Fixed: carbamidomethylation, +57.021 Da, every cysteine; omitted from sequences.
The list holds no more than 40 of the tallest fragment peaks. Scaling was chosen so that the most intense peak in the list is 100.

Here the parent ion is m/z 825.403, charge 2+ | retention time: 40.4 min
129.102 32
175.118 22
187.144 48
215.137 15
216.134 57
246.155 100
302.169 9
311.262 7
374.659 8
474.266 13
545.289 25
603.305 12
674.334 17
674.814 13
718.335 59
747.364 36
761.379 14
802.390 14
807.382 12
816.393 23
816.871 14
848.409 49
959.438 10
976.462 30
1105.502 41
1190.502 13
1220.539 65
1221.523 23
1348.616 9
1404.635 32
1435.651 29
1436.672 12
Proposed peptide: TLSKDEQTGSEIDAR - 0.99
PTMs: none | Chemical formula: C66H112N20O29 | Monoisotopic mass: 1648.7904 Da | Intensity explained: 86% | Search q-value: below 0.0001 | Precursor neutral mass: 1648.791 Da | Residues whose order the peaks leave open: T1-L2, G9-S10, I12-D13
Peak annotations: y1 at 175.118, a2 at 187.144, b2 at 215.137, SK internal at 216.134, y2 at 246.155, b3 at 302.169, y4 at 474.266, b5 at 545.289, y5 at 603.305, b6 at 674.334, y12 2+ at 674.814, y13 2+ at 718.335, y7 at 747.364, b7 at 802.390, parent-H2O 2+ at 816.393, parent-NH3 2+ at 816.871, y8 at 848.409, y9-NH3 at 959.438, y9 at 976.462, y10 at 1105.502, y11 at 1220.539, y12 at 1348.616, b13 at 1404.635, y13 at 1435.651

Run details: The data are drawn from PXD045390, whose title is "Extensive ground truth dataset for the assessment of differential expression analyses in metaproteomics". Protease used: trypsin. Run on Orbitrap Exploris 480, fragmented with HCD.